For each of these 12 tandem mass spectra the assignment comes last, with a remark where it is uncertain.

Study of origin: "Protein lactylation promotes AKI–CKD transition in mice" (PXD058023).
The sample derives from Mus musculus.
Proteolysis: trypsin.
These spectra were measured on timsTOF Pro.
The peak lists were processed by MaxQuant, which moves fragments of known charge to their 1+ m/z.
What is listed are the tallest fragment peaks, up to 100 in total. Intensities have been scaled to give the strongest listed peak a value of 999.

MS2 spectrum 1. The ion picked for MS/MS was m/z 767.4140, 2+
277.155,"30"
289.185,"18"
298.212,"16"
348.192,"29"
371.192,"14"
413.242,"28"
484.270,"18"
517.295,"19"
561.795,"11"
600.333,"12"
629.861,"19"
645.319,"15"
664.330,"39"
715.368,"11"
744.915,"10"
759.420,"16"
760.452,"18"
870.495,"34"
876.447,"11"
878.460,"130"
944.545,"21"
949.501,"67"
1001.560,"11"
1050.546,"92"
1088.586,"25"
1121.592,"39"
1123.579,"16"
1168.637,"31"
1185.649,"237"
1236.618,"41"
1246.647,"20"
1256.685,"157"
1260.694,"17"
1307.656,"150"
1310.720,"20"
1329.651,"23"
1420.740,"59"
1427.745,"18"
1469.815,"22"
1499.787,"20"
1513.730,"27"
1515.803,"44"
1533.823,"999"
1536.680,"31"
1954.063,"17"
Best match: ILADATAK(+86.04)M(+15.99)VEAAK
Confidence in the match: strong
Calculated mass: 1532.8120 Da
Organism: Mus musculus
Fragment assignments: 1533.82 -> p, 1307.66 -> y12, 878.46 -> y7, 1050.55 -> y9, 949.50 -> y8, 1420.74 -> y13, 1236.62 -> y11, 664.33 -> y6, 1121.59 -> y10, 870.50 -> b8, 413.24 -> b4, 517.30 -> y5, 484.27 -> b5, 289.19 -> y3, 298.21 -> b3, 645.32 -> y12-H2O++, 371.19 -> internal LADA, 600.33 -> y6-CH4SO

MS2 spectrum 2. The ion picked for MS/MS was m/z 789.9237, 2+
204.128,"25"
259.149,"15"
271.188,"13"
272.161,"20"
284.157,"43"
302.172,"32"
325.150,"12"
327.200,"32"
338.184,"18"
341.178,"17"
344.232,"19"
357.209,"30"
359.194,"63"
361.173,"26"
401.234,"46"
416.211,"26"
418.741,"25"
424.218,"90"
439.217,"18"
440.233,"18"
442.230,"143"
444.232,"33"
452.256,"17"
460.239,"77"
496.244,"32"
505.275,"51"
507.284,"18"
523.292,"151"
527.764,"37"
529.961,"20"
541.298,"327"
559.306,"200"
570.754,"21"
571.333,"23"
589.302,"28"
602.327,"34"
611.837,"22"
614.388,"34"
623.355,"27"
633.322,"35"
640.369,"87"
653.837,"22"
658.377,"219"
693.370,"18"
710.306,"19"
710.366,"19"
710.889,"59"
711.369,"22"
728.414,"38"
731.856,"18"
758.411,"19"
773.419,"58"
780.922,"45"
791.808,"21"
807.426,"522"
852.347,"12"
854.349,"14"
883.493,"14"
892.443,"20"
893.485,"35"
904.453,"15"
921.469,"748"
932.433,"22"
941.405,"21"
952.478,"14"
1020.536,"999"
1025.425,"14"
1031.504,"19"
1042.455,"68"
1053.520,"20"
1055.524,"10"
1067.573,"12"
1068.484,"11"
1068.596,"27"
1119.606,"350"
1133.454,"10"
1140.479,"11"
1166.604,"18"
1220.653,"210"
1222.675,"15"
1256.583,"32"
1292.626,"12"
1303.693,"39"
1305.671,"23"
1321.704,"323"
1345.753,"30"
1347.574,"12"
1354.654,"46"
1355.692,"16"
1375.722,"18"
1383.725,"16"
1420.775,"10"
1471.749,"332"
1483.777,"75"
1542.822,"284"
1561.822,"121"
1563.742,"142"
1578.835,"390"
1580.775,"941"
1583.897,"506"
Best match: SAVTTVVNPKYEGK(+86.04)
Confidence in the match: weak
Runners-up: SAVTTVVNPK(+86.04)YEGK - weak
The peaks do not settle the modification site.
Organism: Mus musculus
Fragment assignments, taking the likeliest candidate: 1020.54 -> y8, 921.47 -> y7, 807.43 -> y6, 1578.84 -> p, 1119.61 -> y9, 541.30 -> b6-H2O, 1321.70 -> y11, 658.38 -> b7, 1220.65 -> y10, 559.31 -> b6, 442.23 -> b5-H2O, 640.37 -> b7-H2O, 460.24 -> b5, 359.19 -> b4, 710.89 -> y12++, 780.92 -> p-H2O++, 1303.69 -> y11-H2O, 302.17 -> internal VTT, 272.16 -> y2-H2O, 710.37 -> y5, 341.18 -> b4-H2O, 1420.78 -> y12

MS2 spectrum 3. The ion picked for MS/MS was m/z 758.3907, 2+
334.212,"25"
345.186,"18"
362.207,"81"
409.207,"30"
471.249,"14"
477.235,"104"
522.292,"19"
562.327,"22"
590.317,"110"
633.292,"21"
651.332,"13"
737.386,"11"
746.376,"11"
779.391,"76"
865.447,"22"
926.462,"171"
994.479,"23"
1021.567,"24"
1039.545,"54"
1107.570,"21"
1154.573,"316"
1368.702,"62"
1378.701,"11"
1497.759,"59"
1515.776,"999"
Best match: FK(+86.04)DIFQEIFDK
Confidence in the match: strong
Calculated mass: 1514.7657 Da
Organism: Mus musculus
Fragment assignments: 1515.78 -> p, 1154.57 -> y9, 926.46 -> y7, 590.32 -> b4, 477.24 -> b3, 362.21 -> b2, 779.39 -> y6, 1368.70 -> y10, 1039.55 -> y8, 409.21 -> y3, 334.21 -> a2, 994.48 -> b7, 562.33 -> a4, 865.45 -> b6, 1107.57 -> b8, 522.29 -> y4, 651.33 -> y5, 737.39 -> b5

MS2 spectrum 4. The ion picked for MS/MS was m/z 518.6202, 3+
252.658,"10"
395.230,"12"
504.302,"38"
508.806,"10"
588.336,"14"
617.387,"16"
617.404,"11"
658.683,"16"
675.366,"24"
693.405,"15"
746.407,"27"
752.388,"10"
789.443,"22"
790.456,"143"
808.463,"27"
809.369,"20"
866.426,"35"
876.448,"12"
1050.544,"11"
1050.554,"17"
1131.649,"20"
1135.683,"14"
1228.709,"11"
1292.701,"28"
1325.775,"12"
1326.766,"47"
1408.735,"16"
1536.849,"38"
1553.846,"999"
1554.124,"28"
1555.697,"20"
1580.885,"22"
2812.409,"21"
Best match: RPLHLANK(+86.04)FEDK
Confidence in the match: weak
Fragment assignments: 1553.85 -> p, 504.30 -> b4, 866.43 -> y6, 1292.70 -> b10, 617.39 -> b5, 1050.54 -> y8, 252.66 -> b4++, 508.81 -> b8++, 752.39 -> y5

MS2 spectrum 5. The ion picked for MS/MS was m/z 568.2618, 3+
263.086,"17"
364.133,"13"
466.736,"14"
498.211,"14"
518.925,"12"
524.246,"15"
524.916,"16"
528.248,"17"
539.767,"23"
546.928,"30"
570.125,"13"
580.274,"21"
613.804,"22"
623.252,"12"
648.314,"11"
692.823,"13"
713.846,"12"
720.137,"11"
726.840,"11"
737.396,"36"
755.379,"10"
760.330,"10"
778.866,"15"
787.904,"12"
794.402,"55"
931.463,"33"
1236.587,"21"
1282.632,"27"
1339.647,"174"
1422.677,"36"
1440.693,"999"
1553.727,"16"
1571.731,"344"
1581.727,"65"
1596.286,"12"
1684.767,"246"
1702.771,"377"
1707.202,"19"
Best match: MMTGGFFHK(+86.04)EEFR
Confidence in the match: strong
Calculated mass: 1701.7643 Da
Organism: Mus musculus
Fragment assignments: 1440.69 -> y11, 1702.77 -> p, 1571.73 -> y12, 1339.65 -> y10, 794.40 -> y5, 1422.68 -> y11-H2O, 931.46 -> y6, 1282.63 -> y9, 539.77 -> y7++, 580.27 -> y4, 263.09 -> b2, 1553.73 -> y12-H2O, 364.13 -> b3

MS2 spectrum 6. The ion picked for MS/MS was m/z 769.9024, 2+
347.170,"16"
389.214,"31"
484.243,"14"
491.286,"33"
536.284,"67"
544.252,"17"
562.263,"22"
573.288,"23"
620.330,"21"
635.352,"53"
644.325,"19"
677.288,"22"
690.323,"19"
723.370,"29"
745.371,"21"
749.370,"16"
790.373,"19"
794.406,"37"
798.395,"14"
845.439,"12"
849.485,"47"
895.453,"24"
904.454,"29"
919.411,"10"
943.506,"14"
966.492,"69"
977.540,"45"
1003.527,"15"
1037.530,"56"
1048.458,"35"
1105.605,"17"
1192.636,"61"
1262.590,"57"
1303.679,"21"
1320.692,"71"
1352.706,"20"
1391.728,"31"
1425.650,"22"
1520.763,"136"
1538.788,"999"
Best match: FAQSQQK(+86.04)VFDVR
Confidence in the match: strong
Calculated mass: 1537.7889 Da
Organism: Mus musculus
Fragment assignments: 1320.69 -> y10, 536.28 -> y4, 1192.64 -> y9, 635.35 -> y5, 849.49 -> y6, 977.54 -> y7, 1391.73 -> y11, 389.21 -> y3, 904.45 -> b7, 562.26 -> b5, 690.32 -> b6, 544.25 -> b5-H2O, 1105.61 -> y8, 347.17 -> b3, 1003.53 -> b8

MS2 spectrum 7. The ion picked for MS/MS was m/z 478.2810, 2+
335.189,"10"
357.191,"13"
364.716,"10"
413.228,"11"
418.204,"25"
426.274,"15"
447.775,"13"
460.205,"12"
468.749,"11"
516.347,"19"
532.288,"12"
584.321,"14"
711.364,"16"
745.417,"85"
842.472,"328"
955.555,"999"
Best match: LPK(+86.04)IQDR
Confidence in the match: strong
Calculated mass: 954.5498 Da
Fragment assignments: 955.56 -> p, 842.47 -> y6, 745.42 -> y5, 418.20 -> y3, 413.23 -> y6-NH3++

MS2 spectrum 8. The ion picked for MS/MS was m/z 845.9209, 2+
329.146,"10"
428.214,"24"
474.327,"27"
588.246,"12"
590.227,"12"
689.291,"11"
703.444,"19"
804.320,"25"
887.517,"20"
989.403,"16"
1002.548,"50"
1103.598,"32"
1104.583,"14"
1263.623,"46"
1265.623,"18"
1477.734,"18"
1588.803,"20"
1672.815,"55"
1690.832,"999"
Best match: VNDVC(+57.02)TN(+0.98)GQDLIK(+86.04)K
Confidence in the match: weak
Fragment assignments: 1690.83 -> p, 1002.55 -> y8, 1263.62 -> y10, 1103.60 -> y9, 474.33 -> y3, 804.32 -> b7, 428.21 -> b4, 887.52 -> y7, 1477.73 -> y12, 989.40 -> b9, 588.25 -> b5, 689.29 -> b6, 329.15 -> b3

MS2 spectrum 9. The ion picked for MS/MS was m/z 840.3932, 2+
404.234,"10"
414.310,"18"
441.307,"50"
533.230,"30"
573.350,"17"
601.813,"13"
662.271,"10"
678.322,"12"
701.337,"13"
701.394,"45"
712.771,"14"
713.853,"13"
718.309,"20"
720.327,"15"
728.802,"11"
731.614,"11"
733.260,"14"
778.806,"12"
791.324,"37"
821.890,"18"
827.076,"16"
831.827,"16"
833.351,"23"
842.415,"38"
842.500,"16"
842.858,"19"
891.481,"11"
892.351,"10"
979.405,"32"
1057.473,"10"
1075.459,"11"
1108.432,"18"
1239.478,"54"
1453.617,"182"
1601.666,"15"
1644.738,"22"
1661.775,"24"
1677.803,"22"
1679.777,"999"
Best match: IIK(+86.04)MESTEENEDR
Confidence in the match: strong
Calculated mass: 1678.7720 Da
Organism: Mus musculus
Fragment assignments: 1679.78 -> p, 1453.62 -> y11, 1239.48 -> y10, 441.31 -> b3, 701.39 -> b5, 791.32 -> y6, 979.41 -> y8, 533.23 -> y4, 718.31 -> y11-H2O++, 1108.43 -> y9, 662.27 -> y5, 892.35 -> y7

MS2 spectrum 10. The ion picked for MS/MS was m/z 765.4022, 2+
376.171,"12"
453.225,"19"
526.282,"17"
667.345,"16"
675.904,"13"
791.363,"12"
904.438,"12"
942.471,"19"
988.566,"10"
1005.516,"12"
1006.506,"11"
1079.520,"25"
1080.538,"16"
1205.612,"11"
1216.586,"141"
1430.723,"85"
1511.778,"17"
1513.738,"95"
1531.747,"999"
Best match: VPQK(+72.02)TIQEMQQK
Confidence in the match: weak
Fragment assignments: 1430.72 -> y11, 667.35 -> y10++, 904.44 -> y7, 791.36 -> y6, 1005.52 -> y8, 1205.61 -> y9

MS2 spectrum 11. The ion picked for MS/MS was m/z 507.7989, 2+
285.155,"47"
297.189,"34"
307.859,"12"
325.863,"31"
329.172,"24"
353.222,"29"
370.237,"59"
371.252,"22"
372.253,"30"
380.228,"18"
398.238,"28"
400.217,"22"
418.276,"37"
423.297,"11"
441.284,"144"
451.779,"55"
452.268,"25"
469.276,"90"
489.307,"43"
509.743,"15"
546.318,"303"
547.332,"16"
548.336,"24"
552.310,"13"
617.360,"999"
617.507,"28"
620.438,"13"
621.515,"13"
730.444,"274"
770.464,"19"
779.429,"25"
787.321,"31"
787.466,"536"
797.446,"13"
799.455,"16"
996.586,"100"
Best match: GGLGLAGAK(+72.02)AK
Confidence in the match: moderate
Fragment assignments: 617.36 -> y6, 787.47 -> y8, 546.32 -> y5, 730.44 -> y7, 441.28 -> a6, 469.28 -> b6, 285.16 -> b4, 489.31 -> y4, 398.24 -> b5, 400.22 -> internal AGAK(+72.02), 380.23 -> b5-H2O, 797.45 -> b9

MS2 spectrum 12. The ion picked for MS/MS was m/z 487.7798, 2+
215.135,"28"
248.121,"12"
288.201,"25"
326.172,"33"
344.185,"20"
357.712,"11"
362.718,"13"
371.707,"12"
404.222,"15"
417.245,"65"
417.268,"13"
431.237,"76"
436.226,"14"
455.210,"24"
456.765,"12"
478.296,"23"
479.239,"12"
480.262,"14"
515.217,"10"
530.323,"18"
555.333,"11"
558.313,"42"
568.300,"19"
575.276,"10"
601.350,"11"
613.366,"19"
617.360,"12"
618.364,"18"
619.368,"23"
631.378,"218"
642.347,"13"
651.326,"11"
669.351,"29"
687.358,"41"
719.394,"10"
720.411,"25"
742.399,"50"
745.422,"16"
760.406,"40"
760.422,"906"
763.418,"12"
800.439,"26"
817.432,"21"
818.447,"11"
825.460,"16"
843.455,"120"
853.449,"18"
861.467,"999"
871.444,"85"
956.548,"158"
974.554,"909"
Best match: ITEK(+86.04)EIR
Confidence in the match: weak
Runners-up: LTEK(+86.04)ELR - weak
Leucine and isoleucine cannot be told apart here.
Fragment assignments, taking the likeliest candidate: 861.47 -> y6, 974.55 -> p, 760.42 -> y5, 631.38 -> y4, 843.46 -> y6-H2O, 431.24 -> y6++, 417.25 -> y3, 742.40 -> y5-H2O, 558.31 -> b4, 687.36 -> b5, 326.17 -> b3-H2O, 669.35 -> b5-H2O, 215.14 -> b2, 800.44 -> b6, 288.20 -> y2, 344.19 -> b3, 613.37 -> y4-H2O, 371.71 -> y5-H2O++